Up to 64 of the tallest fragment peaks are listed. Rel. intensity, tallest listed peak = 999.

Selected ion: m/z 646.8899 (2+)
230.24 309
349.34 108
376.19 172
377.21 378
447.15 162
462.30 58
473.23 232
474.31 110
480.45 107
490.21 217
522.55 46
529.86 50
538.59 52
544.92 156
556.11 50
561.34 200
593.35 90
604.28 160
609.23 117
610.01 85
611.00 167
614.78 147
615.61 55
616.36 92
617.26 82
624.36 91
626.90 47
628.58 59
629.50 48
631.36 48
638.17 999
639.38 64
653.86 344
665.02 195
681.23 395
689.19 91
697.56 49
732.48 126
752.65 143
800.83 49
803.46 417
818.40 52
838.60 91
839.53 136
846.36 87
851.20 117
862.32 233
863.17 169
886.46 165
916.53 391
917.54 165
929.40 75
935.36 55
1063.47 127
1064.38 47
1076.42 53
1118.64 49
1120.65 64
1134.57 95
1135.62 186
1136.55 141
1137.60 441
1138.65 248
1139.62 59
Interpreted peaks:
376.19,y1
447.15,y2
561.34,y3
689.19,y4
803.46,y5
916.53,y6
377.21,b1
490.21,b2
604.28,b3
732.48,b4
846.36,b5
349.34,a1
462.30,a2
818.40,a5
638.17,p-H2O^2+
Best match: [TMT6plex]-FINQNAK[TMT6plex]
Estimated confidence: 0.99
Modifications: a TMT 6/10/11-plex tag on the N-terminus and a TMT 6/10/11-plex tag on K7
Chemical formula: C53[13C]8H99N13[15N]2O15
Error: -0.1 ppm
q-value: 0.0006
Source protein: Eukaryotic translation initiation factor 3 subunit E (PAPYR_4895, A0ABQ8UM88)
Location: 872-878
Species: Paratrimastix pyriformis
Stretches of unproven order: none

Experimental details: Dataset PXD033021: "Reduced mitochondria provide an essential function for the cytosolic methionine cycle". The sample was prepared from Paratrimastix pyriformis. Sample conditions: material: cells; tmt channels: differential centrifugation subcellular fractions (LOPIT). Proteins were subjected to digestion with trypsin. The mass spectrometer used was Orbitrap Fusion, with CID as the fragmentation method. The fragment scans are low resolution (about ±0.5 m/z).